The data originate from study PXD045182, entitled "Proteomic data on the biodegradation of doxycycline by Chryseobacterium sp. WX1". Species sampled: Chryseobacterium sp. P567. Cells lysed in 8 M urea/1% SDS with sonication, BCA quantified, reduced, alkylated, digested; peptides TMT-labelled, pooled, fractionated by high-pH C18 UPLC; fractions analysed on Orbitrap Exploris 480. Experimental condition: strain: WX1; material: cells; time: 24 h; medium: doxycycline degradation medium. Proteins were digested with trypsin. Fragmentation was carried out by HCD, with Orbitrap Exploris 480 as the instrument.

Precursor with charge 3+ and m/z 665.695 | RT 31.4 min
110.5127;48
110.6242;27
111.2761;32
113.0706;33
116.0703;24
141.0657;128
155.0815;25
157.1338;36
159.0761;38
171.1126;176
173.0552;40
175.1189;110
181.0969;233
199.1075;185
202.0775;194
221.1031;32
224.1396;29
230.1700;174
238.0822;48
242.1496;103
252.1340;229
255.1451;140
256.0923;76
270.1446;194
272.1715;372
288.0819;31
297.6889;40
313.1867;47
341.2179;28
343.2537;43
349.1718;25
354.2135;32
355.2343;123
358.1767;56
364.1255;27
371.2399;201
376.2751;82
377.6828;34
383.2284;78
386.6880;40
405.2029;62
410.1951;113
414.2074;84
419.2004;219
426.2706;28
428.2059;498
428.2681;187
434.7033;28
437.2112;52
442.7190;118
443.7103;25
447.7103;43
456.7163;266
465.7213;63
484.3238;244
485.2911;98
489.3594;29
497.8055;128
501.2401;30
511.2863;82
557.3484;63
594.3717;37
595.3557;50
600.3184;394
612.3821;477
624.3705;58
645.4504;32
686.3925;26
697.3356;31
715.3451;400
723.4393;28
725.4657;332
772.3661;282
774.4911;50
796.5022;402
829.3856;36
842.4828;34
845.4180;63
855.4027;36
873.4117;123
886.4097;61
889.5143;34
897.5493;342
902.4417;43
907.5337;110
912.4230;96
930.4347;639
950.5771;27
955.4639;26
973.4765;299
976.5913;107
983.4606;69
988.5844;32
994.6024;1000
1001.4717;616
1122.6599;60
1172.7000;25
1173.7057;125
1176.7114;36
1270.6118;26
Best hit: (tmt)-PTGDDGTGAPTAIQIVPR
Confidence in the match: likely, 80%
Competing matches: (tmt)-PTGDDGTGAPTALQIVPR, long shot, 15%
The sequence fits with Ile and with Leu.
Observed mass: 1994.063 Da
Assigned peaks (best match):
| m/z | ion |
|---|---|
| 141.0657 | internal-TG-H2O |
| 159.0761 | internal-TG |
| 171.1126 | internal-PT-CO |
| 173.0552 | internal-GD |
| 175.1189 | y1+ |
| 181.0969 | internal-PT-H2O |
| 199.1075 | internal-PT |
| 230.1700 | tag ion |
| 242.1496 | internal-IQ |
| 252.1340 | internal-APT-H2O |
| 255.1451 | y2-NH3+ |
| 270.1446 | internal-APT |
| 272.1715 | y2+ |
| 288.0819 | internal-GDD |
| 313.1867 | internal-AIQ |
| 341.2179 | internal-QIV |
| 354.2135 | y3-NH3+ |
| 355.2343 | internal-IQI |
| 371.2399 | y3+ |
| 383.2284 | internal-PTAI |
| 426.2706 | internal-AIQI |
| 428.2681 | b2+ |
| 484.3238 | y4+ |
| 485.2911 | b3+ |
| 497.8055 | y9++ |
| 511.2863 | internal-PTAIQ |
| 595.3557 | y5-NH3+ |
| 600.3184 | b4+ |
| 612.3821 | y5+ |
| 624.3705 | internal-PTAIQI |
| 697.3356 | b5-H2O+ |
| 715.3451 | b5+ |
| 725.4657 | y6+ |
| 772.3661 | b6+ |
| 796.5022 | y7+ |
| 845.4180 | a7+ |
| 855.4027 | b7-H2O+ |
| 873.4117 | b7+ |
| 897.5493 | y8+ |
| 902.4417 | a8+ |
| 912.4230 | b8-H2O+ |
| 930.4347 | b8+ |
| 973.4765 | a9+ |
| 976.5913 | y9-H2O+ |
| 983.4606 | b9-H2O+ |
| 994.6024 | y9+ |
| 1001.4717 | b9+ |
| 1122.6599 | y11+ |
| 1270.6118 | b12+ |